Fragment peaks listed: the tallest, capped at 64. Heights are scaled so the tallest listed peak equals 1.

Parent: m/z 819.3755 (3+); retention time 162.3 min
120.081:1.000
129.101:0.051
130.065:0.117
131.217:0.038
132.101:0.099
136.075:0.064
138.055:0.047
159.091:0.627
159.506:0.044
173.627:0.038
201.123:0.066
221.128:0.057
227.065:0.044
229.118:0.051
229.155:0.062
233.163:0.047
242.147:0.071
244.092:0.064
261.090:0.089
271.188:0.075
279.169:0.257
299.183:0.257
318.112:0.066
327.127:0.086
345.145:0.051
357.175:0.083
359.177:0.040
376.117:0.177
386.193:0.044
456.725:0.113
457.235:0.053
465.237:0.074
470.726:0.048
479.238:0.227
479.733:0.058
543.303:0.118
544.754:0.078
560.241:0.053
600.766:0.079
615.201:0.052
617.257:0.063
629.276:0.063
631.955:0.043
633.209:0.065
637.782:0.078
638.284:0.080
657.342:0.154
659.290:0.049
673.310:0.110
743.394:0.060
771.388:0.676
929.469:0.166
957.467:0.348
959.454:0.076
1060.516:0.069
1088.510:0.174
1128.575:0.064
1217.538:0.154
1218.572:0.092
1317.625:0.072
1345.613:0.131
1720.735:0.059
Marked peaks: 132.10 (y1 +I), 279.17 (y2 +F), 299.18 (b3 +RAA), 543.30 (b5 +PF), 657.34 (b6 +N), 771.39 (b7 +N), 386.19 (b7++), 957.47 (b8 +W), 479.24 (b8++), 1088.51 (b9 +M), 544.75 (b9++), 1217.54 (b10 +E), 637.78 (b11++ +G), 1345.61 (b12 +A), 673.31 (b12++), 1720.74 (b15 +MED), 470.73 (b8-NH3++), 600.77 (b10-NH3++), 629.28 (b11-NH3++), 271.19 (a3), 743.39 (a7), 929.47 (a8), 1060.52 (a9), 201.12 (int DL-CO), 229.12 (int DL), 242.15 (int LQ), 244.09 (int QD), 261.09 (int ME), 318.11 (int MEG), 357.18 (int DLQ), 376.12 (int MED), 659.29 (int PFNNW), 120.08 (imm(F)), 159.09 (imm(W)), 638.28 (b11++ iso1)
Likeliest peptide: RAAPFNNWMEGAMEDLQDTFI (99%)
Modified residues: none | Molecular formula: C108H158N28O34S2 | Backbone bonds with an ion: 12 of 20 | Protein match: Alpha-actinin-1 (ACTN1, P12814) | Protein positions: 517-537 | Taxon: Homo sapiens | Order not shown by the fragments: R1-A3, P4-F5, M13-D15, L16-T19

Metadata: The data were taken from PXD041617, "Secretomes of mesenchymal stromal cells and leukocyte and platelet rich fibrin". Sample species: Homo sapiens. Sample details: material: L-PRF conditioned medium; extract: conditioned medium, 3 kDa ultrafiltration. Digestion enzyme: trypsin. Acquired on LTQ Orbitrap Elite with HCD.